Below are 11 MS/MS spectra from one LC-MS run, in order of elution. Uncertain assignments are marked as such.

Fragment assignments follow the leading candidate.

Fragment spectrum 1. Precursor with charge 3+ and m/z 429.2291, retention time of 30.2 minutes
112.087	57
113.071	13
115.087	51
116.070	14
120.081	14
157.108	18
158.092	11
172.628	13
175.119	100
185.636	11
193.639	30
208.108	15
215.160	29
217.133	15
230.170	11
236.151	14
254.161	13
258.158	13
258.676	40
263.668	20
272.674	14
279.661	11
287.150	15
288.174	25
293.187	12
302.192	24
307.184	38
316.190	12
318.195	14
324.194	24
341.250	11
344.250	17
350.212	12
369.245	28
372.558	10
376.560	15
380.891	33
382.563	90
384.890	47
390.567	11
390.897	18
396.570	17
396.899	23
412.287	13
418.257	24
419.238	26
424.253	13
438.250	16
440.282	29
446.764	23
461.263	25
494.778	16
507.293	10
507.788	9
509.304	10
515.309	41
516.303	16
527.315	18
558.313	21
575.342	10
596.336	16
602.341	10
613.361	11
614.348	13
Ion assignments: {"175.12": "y1", "575.34": "y4", "288.17": "y4 2+", "193.64": "b1 2+", "272.67": "b3 2+", "157.11": "y1-H2O", "158.09": "y1-NH3", "461.26": "y3-NH3", "558.31": "y4-NH3", "279.66": "y4-NH3 2+", "440.28": "b2-NH3", "527.32": "b3-NH3", "263.67": "b3-H2O 2+", "613.36": "b4-H3PO4", "307.18": "b4-H3PO4 2+", "507.29": "b7-H3PO4 2+", "396.57": "precursor-H3PO4 3+", "112.09": "immonium R-NH3", "120.08": "immonium F", "230.17": "whole tag"}
ID: [+229.1629]-RASS[+79.9663]PFRR
Confidence in the match: 60%

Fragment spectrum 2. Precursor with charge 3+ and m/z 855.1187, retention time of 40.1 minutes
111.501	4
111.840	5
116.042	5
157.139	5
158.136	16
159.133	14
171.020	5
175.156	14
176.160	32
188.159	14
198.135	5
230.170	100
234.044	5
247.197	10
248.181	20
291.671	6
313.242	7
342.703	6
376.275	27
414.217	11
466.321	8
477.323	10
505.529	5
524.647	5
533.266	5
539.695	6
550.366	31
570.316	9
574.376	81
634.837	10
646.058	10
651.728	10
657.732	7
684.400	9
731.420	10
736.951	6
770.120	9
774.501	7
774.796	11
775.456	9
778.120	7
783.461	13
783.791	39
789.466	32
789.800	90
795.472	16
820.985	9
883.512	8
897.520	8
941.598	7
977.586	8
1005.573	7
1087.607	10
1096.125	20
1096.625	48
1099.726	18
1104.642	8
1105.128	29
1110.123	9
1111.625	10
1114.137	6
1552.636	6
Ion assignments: {"376.28": "y1", "477.32": "y2", "574.38": "y3", "466.32": "y4 2+", "1099.73": "y6", "550.37": "y6 2+", "736.95": "y10 2+", "820.99": "y12-H3PO4 2+", "414.22": "b2-H3PO4", "570.32": "b3-H3PO4", "230.17": "whole tag"}
ID: [+229.1629]-S[+79.9663]DRRS[+79.9663]VASSQPAK[+229.1629]PTK[+229.1629] as its M+1 isotope
Confidence in the match: 40%
Alternative assignments: [+229.1629]-S[+79.9663]DRRSVAS[+79.9663]SQPAK[+229.1629]PTK[+229.1629] as its M+1 isotope (25%); [+229.1629]-S[+79.9663]DRRSVASS[+79.9663]QPAK[+229.1629]PTK[+229.1629] as its M+1 isotope (20%); [+229.1629]-SDRRSVAS[+79.9663]S[+79.9663]QPAK[+229.1629]PTK[+229.1629] as its M+1 isotope (5%)
Positional isomers that this scan does not fully resolve.

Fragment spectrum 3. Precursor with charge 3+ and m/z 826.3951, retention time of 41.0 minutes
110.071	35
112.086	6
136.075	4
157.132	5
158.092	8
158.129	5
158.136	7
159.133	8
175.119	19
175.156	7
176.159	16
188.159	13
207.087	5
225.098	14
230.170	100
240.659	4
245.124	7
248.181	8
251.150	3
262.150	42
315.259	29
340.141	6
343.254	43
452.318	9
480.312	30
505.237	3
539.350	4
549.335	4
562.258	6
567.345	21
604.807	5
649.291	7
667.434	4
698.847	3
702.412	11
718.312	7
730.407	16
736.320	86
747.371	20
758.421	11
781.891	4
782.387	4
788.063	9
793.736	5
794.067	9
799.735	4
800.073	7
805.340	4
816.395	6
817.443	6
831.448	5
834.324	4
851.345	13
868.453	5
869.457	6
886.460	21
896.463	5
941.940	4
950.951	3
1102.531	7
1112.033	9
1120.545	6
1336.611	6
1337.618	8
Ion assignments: {"175.12": "y1", "262.15": "y2", "505.24": "y5", "562.26": "y6", "649.29": "y7", "736.32": "y8", "851.35": "y9", "604.81": "y10 2+", "698.85": "y12 2+", "747.37": "y13 2+", "343.25": "b1", "480.31": "b2", "240.66": "b2 2+", "567.35": "b3", "730.41": "b4", "817.44": "b5", "158.09": "y1-NH3", "245.12": "y2-NH3", "718.31": "y8-H2O", "834.32": "y9-NH3", "549.34": "b3-H2O", "886.46": "b6-H3PO4", "315.26": "a1", "452.32": "a2", "539.35": "a3", "702.41": "a4", "793.74": "precursor-H3PO4 3+", "207.09": "int. HS-H2O", "225.10": "int. HS", "758.42": "int. PSTK[+229.1629]N[+0.9840]", "110.07": "immonium H", "112.09": "immonium R-NH3", "136.08": "immonium Y", "230.17": "whole tag", "794.07": "precursor-H3PO4 3+ M+1"}
ID: [+229.1629]-LHSYSS[+79.9663]PSTK[+229.1629]N[+0.9840]SSGGGESR
Confidence in the match: 90%
Chemical formula: C94[13C]8H164N27[15N]2O40P

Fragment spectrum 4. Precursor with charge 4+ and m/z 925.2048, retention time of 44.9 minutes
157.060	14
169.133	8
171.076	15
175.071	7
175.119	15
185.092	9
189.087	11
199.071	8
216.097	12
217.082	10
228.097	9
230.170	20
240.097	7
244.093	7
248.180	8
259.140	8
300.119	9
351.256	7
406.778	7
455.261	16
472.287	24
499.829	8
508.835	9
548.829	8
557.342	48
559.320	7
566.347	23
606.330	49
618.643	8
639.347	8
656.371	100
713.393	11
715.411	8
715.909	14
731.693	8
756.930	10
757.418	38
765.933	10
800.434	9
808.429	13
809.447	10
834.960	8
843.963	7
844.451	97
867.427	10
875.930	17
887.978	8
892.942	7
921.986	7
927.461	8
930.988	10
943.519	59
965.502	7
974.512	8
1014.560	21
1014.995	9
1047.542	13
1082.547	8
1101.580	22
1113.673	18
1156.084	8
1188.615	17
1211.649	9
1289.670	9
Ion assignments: {"175.12": "y1", "472.29": "y4", "559.32": "y5", "656.37": "y6", "757.42": "y7", "844.45": "y8", "943.52": "y9", "1014.56": "y10", "1101.58": "y11", "1188.62": "y12", "1289.67": "y13", "508.84": "b5 2+", "566.35": "b6 2+", "259.14": "y2-NH3", "455.26": "y4-NH3", "639.35": "y6-NH3", "406.78": "b3-H2O 2+", "499.83": "b5-H2O 2+", "1113.67": "b6-H2O", "557.34": "b6-H2O 2+", "715.41": "b9-H3PO4 2+", "765.93": "b10-H3PO4 2+", "809.45": "b11-H3PO4 2+", "892.94": "b12-H2O 2+", "1047.54": "b16-H3PO4 2+", "157.06": "int. SS-H2O", "171.08": "int. TS-H2O", "175.07": "int. SS", "185.09": "int. PS", "189.09": "int. TS", "199.07": "int. SE-H2O", "216.10": "int. SQ", "217.08": "int. SE", "230.17": "whole tag", "715.91": "b9-H3PO4 2+ M+1"}
ID: [+229.1629]-K[+229.1629]RSVSN[+0.9840]S[+79.9663]TQTSSSSSQSETSSAVSTPSPVTR as its M+1 isotope
Confidence in the match: 90%
Chemical formula: C140[13C]8H253N42[15N]2O63P

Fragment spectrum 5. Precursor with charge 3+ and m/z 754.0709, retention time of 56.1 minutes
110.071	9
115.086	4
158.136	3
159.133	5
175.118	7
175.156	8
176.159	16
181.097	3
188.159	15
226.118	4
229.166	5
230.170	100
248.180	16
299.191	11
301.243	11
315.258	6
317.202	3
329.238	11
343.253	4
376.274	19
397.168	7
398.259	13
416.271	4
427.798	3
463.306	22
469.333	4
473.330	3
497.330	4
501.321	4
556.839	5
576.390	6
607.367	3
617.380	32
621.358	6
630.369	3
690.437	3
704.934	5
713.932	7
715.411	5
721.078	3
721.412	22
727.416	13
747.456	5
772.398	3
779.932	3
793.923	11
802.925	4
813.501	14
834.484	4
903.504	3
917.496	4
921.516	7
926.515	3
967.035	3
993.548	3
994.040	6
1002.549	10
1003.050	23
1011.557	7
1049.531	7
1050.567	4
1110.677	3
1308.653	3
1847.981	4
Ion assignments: {"376.27": "y1", "463.31": "y2", "576.39": "y3", "690.44": "y4", "747.46": "y5", "834.48": "y6", "921.52": "y7", "1050.57": "y8", "1308.65": "y10", "329.24": "b1", "903.50": "y7-H2O", "917.50": "y13-H3PO4 2+", "398.26": "b2-H3PO4", "497.33": "b3-H3PO4", "427.80": "b4-H3PO4 2+", "556.84": "b6-H3PO4 2+", "621.36": "b7-H3PO4 2+", "793.92": "b11-H3PO4 2+", "301.24": "a1", "721.41": "precursor-H3PO4 3+", "230.17": "whole tag"}
ID: [+229.1629]-VS[+79.9663]VK[+229.1629]EEESSGNISK[+229.1629]
Confidence in the match: 99%
Chemical formula: C85[13C]12H166N20[15N]3O35P
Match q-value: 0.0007

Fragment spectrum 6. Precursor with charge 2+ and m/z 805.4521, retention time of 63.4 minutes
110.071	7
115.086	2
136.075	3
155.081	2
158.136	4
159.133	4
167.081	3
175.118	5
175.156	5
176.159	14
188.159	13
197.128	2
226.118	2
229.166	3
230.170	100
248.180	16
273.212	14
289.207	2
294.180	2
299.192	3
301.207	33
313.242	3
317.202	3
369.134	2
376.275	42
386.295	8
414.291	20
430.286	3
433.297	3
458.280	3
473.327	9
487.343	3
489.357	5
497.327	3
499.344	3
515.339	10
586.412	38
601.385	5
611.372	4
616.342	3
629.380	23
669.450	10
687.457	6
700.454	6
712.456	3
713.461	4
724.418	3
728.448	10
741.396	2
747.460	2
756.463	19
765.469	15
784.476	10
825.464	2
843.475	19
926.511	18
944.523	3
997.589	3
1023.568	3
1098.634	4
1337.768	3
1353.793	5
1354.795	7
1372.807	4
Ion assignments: {"376.28": "y1", "489.36": "y2", "586.41": "y3", "301.21": "b1", "414.29": "b2", "515.34": "b3", "629.38": "b4", "728.45": "b5", "843.48": "b6", "669.45": "y4-H3PO4", "784.48": "y5-H3PO4", "997.59": "y7-H3PO4", "1098.63": "y8-H3PO4", "497.33": "b3-H2O", "611.37": "b4-H2O", "825.46": "b6-H2O", "926.51": "b7-H3PO4", "1023.57": "b8-H3PO4", "273.21": "a1", "386.30": "a2", "487.34": "a3", "601.39": "a4", "700.45": "a5", "756.46": "precursor-H3PO4 2+", "230.17": "whole tag"}
ID: [+229.1629]-ALTNVDT[+79.9663]PLK[+229.1629]
Confidence in the match: 99%
Chemical formula: C63[13C]8H123N14[15N]2O23P
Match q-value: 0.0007

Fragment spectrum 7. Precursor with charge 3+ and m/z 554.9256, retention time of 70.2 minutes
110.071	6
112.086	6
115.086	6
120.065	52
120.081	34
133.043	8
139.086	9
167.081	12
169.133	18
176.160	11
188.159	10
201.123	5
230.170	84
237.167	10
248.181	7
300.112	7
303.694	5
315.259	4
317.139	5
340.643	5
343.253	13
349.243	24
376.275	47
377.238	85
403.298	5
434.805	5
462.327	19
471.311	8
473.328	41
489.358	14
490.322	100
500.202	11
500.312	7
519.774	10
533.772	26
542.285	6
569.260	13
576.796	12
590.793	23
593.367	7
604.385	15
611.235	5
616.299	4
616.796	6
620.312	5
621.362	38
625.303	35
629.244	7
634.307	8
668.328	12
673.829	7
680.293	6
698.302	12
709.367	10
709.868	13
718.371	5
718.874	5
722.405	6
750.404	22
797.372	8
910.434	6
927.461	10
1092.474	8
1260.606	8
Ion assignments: {"120.07": "y1", "377.24": "b1", "490.32": "b2", "621.36": "b3", "750.40": "b4", "910.43": "b5", "533.77": "b6 2+", "590.79": "b7 2+", "201.12": "y2-H2O", "625.30": "b8-H3PO4 2+", "673.83": "b9-H3PO4 2+", "349.24": "a1", "462.33": "a2", "593.37": "a3", "722.41": "a4", "317.14": "int. C[+57.0215]R", "112.09": "immonium R-NH3", "120.08": "immonium F", "133.04": "immonium C(cam)", "230.17": "whole tag"}
ID: [+229.1629]-FLMEC[+57.0215]RNS[+79.9663]PVT
Confidence in the match: 99%
Chemical formula: C65[13C]4H113N17[15N]O23PS2
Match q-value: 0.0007

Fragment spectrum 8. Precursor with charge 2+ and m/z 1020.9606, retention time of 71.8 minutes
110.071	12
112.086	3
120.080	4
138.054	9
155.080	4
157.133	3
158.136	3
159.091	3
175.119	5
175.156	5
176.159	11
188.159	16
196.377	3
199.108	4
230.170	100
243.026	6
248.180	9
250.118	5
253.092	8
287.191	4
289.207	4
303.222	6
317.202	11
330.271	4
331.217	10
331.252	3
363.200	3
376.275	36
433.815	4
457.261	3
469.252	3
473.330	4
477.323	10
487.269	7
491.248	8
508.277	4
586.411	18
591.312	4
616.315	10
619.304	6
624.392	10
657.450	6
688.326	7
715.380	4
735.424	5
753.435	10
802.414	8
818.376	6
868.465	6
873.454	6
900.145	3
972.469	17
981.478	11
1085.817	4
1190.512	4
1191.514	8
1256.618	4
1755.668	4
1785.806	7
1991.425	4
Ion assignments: {"376.28": "y1", "477.32": "y2", "624.39": "y3", "753.44": "y4", "868.47": "y5", "331.22": "b1", "491.25": "b2", "619.30": "b3", "735.42": "y4-H2O", "688.33": "b4-H3PO4", "1190.51": "b9-H3PO4", "303.22": "a1", "591.31": "a3", "120.08": "immonium F", "159.09": "immonium W", "230.17": "whole tag"}
ID: [+229.1629]-TC[+57.0215]QS[+79.9663]GSGWDEFTK[+229.1629]
Confidence in the match: 65%
Alternative assignments: [+229.1629]-TC[+57.0215]QSGS[+79.9663]GWDEFTK[+229.1629] (30%)
Positional isomers that this scan does not fully resolve.

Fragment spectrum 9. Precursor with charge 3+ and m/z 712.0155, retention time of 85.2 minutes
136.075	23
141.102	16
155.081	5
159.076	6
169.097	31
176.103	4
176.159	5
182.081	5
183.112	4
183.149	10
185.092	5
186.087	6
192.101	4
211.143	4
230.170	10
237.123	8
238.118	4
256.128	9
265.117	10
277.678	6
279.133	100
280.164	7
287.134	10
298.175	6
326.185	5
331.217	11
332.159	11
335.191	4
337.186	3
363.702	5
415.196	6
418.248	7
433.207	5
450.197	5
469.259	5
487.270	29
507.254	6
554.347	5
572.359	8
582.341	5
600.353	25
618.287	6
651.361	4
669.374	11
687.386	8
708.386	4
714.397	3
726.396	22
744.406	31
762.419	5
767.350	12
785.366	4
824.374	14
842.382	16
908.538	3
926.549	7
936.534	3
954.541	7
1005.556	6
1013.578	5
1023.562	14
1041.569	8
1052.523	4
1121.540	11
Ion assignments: {"182.08": "y1", "279.13": "y2", "331.22": "b1", "418.25": "b2", "785.37": "b5", "842.38": "b6", "1052.52": "b8", "487.27": "b3-H3PO4", "600.35": "b4-H3PO4", "687.39": "b5-H3PO4", "767.35": "b5-H2O", "744.41": "b6-H3PO4", "824.37": "b6-H2O", "954.54": "b8-H3PO4", "1041.57": "b9-H3PO4", "1121.54": "b9-H2O", "141.10": "int. PA-CO", "155.08": "int. GP", "159.08": "int. TG", "169.10": "int. PA", "183.15": "int. PL-CO", "185.09": "int. SP", "186.09": "int. GQ", "211.14": "int. PL", "237.12": "int. YT-CO", "238.12": "int. SPA-H2O", "256.13": "int. SPA", "265.12": "int. YT", "280.16": "int. PLS-H2O", "287.13": "int. TGQ", "298.18": "int. PLS", "332.16": "int. PAY", "433.21": "int. PAYT", "450.20": "int. YTGQ", "618.29": "int. PAYTGQ", "136.08": "immonium Y", "230.17": "whole tag"}
ID: [+229.1629]-TSS[+79.9663]ISGPLSPAYTGQVPY
Confidence in the match: 85%
Chemical formula: C90[13C]4H146N20[15N]O33P

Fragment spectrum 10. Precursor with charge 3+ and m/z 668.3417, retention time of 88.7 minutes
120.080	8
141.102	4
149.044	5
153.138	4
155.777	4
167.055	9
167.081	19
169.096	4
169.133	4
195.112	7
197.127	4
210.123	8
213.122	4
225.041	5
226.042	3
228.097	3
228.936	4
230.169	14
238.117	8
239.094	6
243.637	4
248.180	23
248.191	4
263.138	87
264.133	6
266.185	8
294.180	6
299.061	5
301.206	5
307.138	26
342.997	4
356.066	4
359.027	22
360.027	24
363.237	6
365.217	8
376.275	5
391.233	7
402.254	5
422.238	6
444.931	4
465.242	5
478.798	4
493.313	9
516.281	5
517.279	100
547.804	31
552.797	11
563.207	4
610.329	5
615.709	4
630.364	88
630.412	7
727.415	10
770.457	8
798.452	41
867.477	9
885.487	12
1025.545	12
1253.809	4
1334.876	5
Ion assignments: {"263.14": "y2", "301.21": "b1", "402.25": "b2", "517.28": "b3", "630.36": "b4", "727.42": "b5", "798.45": "b6", "885.49": "b7", "867.48": "b7-H2O", "1025.55": "b9-H3PO4", "770.46": "a6", "141.10": "int. PA-CO", "169.10": "int. PA", "169.13": "int. PV-CO", "195.11": "int. PP", "197.13": "int. PV", "294.18": "int. PPV", "365.22": "int. PPVA", "391.23": "int. PPPV", "422.24": "int. PPVAG", "120.08": "immonium F", "230.17": "whole tag"}
ID: [+229.1629]-ATDIPASAS[+79.9663]PPPVAGVPF
Confidence in the match: 99%
Chemical formula: C86[13C]4H141N19[15N]O29P
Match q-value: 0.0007

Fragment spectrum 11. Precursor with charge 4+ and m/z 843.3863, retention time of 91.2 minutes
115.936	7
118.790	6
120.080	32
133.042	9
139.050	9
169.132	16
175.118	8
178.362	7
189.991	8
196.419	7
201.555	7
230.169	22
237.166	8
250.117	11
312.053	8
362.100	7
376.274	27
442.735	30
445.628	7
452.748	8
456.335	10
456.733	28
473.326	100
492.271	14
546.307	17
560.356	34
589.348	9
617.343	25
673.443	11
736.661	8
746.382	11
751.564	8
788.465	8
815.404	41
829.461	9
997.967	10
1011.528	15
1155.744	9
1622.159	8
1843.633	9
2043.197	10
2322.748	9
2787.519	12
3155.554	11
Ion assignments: {"376.27": "y1", "473.33": "y2", "237.17": "y2 2+", "560.36": "y3", "673.44": "y4", "788.47": "y5", "546.31": "b4", "617.34": "b5", "746.38": "b6", "815.40": "b7-H3PO4", "1011.53": "b9-H3PO4", "589.35": "a5", "362.10": "int. MDD", "120.08": "immonium F", "133.04": "immonium C(cam)", "230.17": "whole tag"}
ID: [+229.1629]-GSATAES[+79.9663]PVAC[+57.0215]SN[+0.9840]SC[+57.0215]SSFILMDDLSPK[+229.1629]
Confidence in the match: 65%
Alternative assignments: [+229.1629]-GSATAES[+79.9663]PVAC[+57.0215]SNSC[+57.0215]SSFILMDDLSPK[+229.1629] as its M+1 isotope (25%)
Deamidation and a 13C precursor both add about 1 Da.

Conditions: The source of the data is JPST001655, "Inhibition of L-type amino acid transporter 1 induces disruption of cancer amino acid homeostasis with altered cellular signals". This one is from Homo sapiens. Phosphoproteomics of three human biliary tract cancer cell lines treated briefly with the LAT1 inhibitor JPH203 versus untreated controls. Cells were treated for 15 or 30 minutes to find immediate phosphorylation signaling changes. The sample: material: biliary tract cancer cells; strain: KKU-213; time: 30 min; extract: Fe(III)-IMAC phosphopeptide enrichment. The sample was digested using trypsin. Acquisition was done on Q Exactive.